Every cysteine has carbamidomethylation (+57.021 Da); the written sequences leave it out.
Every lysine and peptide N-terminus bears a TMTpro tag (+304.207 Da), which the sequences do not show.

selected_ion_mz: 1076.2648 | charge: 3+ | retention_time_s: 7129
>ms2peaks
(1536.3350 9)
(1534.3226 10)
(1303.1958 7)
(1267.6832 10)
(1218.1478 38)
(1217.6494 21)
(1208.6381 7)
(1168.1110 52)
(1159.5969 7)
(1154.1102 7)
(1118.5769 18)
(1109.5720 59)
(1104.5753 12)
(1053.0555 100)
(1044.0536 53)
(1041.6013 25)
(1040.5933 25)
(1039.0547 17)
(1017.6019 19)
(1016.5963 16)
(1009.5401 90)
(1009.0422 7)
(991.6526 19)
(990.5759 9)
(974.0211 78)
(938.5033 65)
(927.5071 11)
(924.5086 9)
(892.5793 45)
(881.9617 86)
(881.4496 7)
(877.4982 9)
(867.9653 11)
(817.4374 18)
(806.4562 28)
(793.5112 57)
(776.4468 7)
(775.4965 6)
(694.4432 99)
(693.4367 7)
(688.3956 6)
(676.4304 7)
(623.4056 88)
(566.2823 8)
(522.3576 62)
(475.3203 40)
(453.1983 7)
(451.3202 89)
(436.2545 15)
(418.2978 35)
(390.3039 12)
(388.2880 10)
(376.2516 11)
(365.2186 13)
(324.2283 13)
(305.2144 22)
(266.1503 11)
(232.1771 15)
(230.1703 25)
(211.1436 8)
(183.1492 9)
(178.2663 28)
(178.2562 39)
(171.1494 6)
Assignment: ITQETIRQETEEIAASMVVVATAK
Estimated confidence: 99%
Next best: none close
PTMs: only the fixed ones
Calculated monoisotopic mass: 3225.7776 Da
Precursor mass error: -1.5 ppm
Explained intensity: 71%
Bonds covered: 17 of 23
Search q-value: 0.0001
Organism: Mus musculus
Precursor neutral mass: 3225.773 Da
Order not fixed by the main ion series: T2-E4, R7-E11
Fragment assignments: tag ion (305.2144) | a_1 (390.3039) | b_1 (418.2978) | y_1 (451.3202) | y_2 (522.3576) | y_3 (623.4056) | y_4-H2O (676.4304) | y_4 (694.4432) | y_5-H2O (775.4965) | b_4 (776.4468) | y_5 (793.5112) | b_11²⁺ (817.4374) | b_5 (877.4982) | b_12²⁺ (881.9617) | y_6 (892.5793) | b_13²⁺ (938.5033) | b_14²⁺ (974.0211) | b_6 (990.5759) | y_7 (991.6526) | b_15²⁺ (1009.5401) | b_16-H2O²⁺ (1044.0536) | b_16²⁺ (1053.0555) | b_17-H2O²⁺ (1109.5720) | b_17²⁺ (1118.5769) | b_18-NH3²⁺ (1159.5969) | b_18²⁺ (1168.1110) | b_19-H2O²⁺ (1208.6381) | b_19²⁺ (1217.6494) | b_19²⁺ M+1 (1218.1478)
Likely co-fragmented peptide: AVPPEEIPPAVAPSIPLLLPLPEEK [z=3] - b_2 (475.3203) | y_4 (806.4562) | b_6 (927.5071) | y_6 (1016.5963) | b_7 (1040.5933)

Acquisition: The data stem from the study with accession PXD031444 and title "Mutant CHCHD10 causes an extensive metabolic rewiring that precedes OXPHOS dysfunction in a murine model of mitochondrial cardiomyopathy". Sample source (organism): Mus musculus. Recorded for this sample: material: heart. For digestion, trypsin was used. Measured on Orbitrap Fusion Lumos (HCD).